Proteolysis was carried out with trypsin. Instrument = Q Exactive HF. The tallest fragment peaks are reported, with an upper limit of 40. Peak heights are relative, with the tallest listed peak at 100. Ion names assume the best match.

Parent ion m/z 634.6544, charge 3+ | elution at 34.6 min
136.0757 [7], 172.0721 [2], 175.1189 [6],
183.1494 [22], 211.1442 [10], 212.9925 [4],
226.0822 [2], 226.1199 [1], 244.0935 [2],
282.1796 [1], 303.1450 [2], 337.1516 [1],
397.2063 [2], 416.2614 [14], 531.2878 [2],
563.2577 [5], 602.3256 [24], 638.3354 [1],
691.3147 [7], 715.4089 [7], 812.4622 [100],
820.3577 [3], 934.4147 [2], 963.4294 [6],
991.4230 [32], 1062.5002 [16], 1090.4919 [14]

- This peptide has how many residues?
  A total of 18 residues.

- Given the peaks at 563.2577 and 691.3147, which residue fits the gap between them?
  The separation is 128.0570, consistent with glutamine (Q) at residue mass 128.0586.

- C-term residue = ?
  That is arginine (R).

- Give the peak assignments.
  136.08 = imm. Y, 172.07 = internal NG, 175.12 = y1, 183.15 = internal PI-CO, 211.14 = internal PI, 226.08 = internal EN-H2O, 244.09 = internal EN, 282.18 = internal PIA, 303.15 = b2-NH3, 397.21 = internal PIAD, 416.26 = y4, 531.29 = y5, 563.26 = b5, 602.33 = y6, 691.31 = b6, 715.41 = y7, 812.46 = y8, 820.36 = b7, 963.43 = a9, 991.42 = b9, 1062.50 = a10, 1090.49 = b10

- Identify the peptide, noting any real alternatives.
  YRDGAQENGVPIADAVAR (confident, 99%)